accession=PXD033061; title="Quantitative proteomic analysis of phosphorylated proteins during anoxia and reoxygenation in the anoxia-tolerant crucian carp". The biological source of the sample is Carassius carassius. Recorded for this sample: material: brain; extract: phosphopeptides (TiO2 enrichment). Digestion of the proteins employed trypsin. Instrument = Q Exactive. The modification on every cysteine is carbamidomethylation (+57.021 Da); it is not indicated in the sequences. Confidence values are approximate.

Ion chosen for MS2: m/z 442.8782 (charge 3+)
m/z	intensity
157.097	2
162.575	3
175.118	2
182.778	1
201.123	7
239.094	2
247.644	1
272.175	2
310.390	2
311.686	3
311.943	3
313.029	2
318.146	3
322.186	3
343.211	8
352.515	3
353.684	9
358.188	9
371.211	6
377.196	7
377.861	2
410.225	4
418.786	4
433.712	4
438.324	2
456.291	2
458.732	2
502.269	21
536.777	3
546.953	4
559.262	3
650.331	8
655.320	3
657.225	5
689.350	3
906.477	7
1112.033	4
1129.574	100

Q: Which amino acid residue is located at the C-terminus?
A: R = arginine.

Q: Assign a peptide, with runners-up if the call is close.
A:
  VGS(+79.97)PSLPDRYR | secure, 99%

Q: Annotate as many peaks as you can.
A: y(1) +R (175.118) | y(3)^2 +RY (247.644) | y(5)^2 +PD (353.684) | y(6)^2 +L (410.225) | y(7) +S (906.477) | y(8)^2 +P (502.269) | b(2) +VG (157.097) | y(9)-98^2 (536.777) | y(10)-98 (1129.574) | internal-SL (201.123)